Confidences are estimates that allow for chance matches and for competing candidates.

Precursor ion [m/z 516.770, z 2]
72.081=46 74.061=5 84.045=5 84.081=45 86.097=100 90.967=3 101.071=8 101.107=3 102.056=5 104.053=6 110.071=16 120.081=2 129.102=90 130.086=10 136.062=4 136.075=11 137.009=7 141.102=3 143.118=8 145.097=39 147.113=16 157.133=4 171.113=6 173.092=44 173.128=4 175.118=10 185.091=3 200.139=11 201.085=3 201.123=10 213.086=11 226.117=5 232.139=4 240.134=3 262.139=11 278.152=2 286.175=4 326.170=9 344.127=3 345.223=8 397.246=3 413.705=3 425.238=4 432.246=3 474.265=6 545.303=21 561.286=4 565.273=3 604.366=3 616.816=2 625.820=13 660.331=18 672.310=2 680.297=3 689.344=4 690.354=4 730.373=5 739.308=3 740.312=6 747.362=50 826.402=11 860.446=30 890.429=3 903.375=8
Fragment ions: a1 (74.061); E-H2O immonium (84.045); L/I immonium (86.097); E immonium (102.056); a2 (145.097); b2 (173.092); internal LS-CO (173.128); y1 (175.118); internal AE (201.085); internal LS (201.123); y2 (232.139); b3 (286.175); y3 (345.223); y4 (474.265); y5 (545.303); y6 (660.331); y7 (747.362); y8 (860.446)
Candidate sequences:
  TALSDAELGR	very high, 99%
Modified residues: none
Intensity explained: 46%
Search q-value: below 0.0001
Precursor neutral mass: 1031.525 Da
Another precursor seems to contribute: VAKPDLVHQEAVDK, 3+, precursor 516.95. Ions: y1 (147.113); b2 (171.113); y2 (262.139); y4 (432.246); y5 (561.286); y6 (689.344); y7 (826.402)

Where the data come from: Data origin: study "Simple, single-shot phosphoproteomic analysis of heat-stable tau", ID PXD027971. The study covers Macaca mulatta and Rattus norvegicus. The enzyme used for digestion was trypsin. The data come from Q Exactive.